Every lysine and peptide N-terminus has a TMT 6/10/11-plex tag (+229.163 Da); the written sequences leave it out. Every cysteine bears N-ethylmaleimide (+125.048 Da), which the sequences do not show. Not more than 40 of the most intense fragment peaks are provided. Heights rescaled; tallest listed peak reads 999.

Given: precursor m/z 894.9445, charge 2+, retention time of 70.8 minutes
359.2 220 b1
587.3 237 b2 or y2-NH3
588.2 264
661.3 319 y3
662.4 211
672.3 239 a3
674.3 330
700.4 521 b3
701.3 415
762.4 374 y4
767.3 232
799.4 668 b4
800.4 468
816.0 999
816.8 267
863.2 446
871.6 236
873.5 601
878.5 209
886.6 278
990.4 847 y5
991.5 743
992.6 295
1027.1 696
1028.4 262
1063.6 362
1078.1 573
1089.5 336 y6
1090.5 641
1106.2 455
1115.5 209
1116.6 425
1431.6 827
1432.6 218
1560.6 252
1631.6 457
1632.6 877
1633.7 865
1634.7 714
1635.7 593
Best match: ECLVCTGCK - near certain
Modifications: only the fixed ones; Molecular formula: C71[13C]8H127N15[15N]2O23S3; Theoretical neutral mass: 1787.8662 Da; Mass error: +4.6 ppm; Explained intensity: 21%; Taxon: Mus musculus; Order not shown by the fragments: C2-L3, G7-K9

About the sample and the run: Organism(s): Mus musculus. Digestion of the proteins employed trypsin. Precursors were fragmented using CID; instrument: LTQ Orbitrap Velos. Fragment tolerance: 0.5 m/z.